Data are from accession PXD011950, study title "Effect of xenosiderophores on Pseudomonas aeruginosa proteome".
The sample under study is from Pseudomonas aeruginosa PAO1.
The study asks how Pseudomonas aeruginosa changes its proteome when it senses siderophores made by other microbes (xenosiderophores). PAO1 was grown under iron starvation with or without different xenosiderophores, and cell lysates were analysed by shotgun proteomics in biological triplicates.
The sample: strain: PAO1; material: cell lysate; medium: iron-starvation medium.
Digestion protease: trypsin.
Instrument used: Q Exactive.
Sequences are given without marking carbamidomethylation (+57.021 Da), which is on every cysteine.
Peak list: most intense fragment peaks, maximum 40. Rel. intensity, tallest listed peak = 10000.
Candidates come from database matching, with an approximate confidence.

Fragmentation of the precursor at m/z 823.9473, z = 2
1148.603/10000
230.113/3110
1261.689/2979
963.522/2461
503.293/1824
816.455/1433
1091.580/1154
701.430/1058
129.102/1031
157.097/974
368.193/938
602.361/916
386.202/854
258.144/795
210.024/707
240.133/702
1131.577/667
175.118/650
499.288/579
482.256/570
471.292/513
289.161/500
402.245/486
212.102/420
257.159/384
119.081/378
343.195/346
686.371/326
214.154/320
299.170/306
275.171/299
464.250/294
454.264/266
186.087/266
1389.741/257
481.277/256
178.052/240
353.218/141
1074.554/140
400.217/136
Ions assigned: y1 175.12, y2 289.16, y3 402.25, y4 503.29, y5 602.36, y6 701.43, y7 816.46, y8 963.52, y9 1091.58, y10 1148.60, y11 1261.69, y12 1389.74, b2 157.10, b3 258.14, b4 386.20, b5 499.29, y7-NH3 2+ 400.22, y9-NH3 1074.55, y10-NH3 1131.58, y12-H2O 2+ 686.37, b3-H2O 240.13, b4-H2O 368.19, b5-H2O 481.28, b5-NH3 482.26, a2 129.10, a5 471.29, int(GQ) 186.09, int(TQ-H2O) 212.10, int(TQ) 230.11, int(QIG) 299.17, int(TQI) 343.20
Candidate peptides:
* GVTQIGQFDVVTLNR (99%)
Mods: none | Chemical formula: C72H119N21O23 | Mass error: +0.8 ppm | Matched intensity: 92% | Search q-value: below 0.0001 | Species: Pseudomonas aeruginosa | Observed mass: 1645.880 Da